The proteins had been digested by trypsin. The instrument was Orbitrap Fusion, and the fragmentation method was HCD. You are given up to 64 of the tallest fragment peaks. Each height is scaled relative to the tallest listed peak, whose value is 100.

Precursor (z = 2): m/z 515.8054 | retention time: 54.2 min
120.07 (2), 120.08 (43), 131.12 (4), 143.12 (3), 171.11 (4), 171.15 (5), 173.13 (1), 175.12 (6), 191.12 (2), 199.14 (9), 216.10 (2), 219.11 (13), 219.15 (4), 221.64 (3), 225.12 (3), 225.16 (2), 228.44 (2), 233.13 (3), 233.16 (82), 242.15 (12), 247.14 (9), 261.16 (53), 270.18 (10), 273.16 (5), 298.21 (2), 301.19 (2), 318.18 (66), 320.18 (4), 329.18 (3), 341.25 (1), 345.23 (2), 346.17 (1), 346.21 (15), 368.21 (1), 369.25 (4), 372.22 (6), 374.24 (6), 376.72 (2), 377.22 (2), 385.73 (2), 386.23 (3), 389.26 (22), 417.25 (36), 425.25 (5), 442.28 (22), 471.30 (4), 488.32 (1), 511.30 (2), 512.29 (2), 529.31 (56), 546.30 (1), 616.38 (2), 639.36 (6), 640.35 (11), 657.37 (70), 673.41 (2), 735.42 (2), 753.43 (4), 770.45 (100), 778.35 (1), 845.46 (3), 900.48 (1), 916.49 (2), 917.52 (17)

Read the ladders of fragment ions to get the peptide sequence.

The precursor sits at m/z 515.8054 with charge 2+, so the neutral mass is 1029.596 Da.

y ladder (C-terminus first), start = water + proton (19.018):
y1 175.12: +156.10 = R
y3 345.23: +170.11 = maybe A + V, or G + L/I; order not shown
y4 442.28: +97.05 = P
y5 529.31: +87.03 = S
y6 657.37: +128.06 = Q
y7 770.45: +113.08 = L/I
y8 917.52: +147.07 = F
Remaining mass between the last y ion and MH+: 113.08 = L/I

Series: b; read from: N-terminus; start: a proton (1.007):
b2 261.16: +260.15 = maybe F + L/I; order not shown
b3 374.24: +113.08 = L/I

Partial sequence: LFLQSP<170.11>R. L = Leu or Ile.

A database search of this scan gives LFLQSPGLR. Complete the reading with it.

The gap of 170.11 is GL, calculated 170.106.
The whole peptide comes to 1029.597 Da, against 1029.596 measured.

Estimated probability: 0.99
Fragment assignments:
175.12 y(1)
345.23 y(3)
442.28 y(4)
221.64 y(4)²⁺
529.31 y(5)
657.37 y(6)
329.18 y(6)²⁺
770.45 y(7)
385.73 y(7)²⁺
917.52 y(8)
261.16 b(2)
374.24 b(3)
425.25 y(4)-NH3
511.30 y(5)-H2O
639.36 y(6)-H2O
640.35 y(6)-NH3
320.18 y(6)-H2O²⁺
753.43 y(7)-NH3
376.72 y(7)-H2O²⁺
233.16 a(2)
143.12 internal-GL-CO
171.11 internal-GL
216.10 internal-QS
242.15 internal-LQ
120.08 Imm-F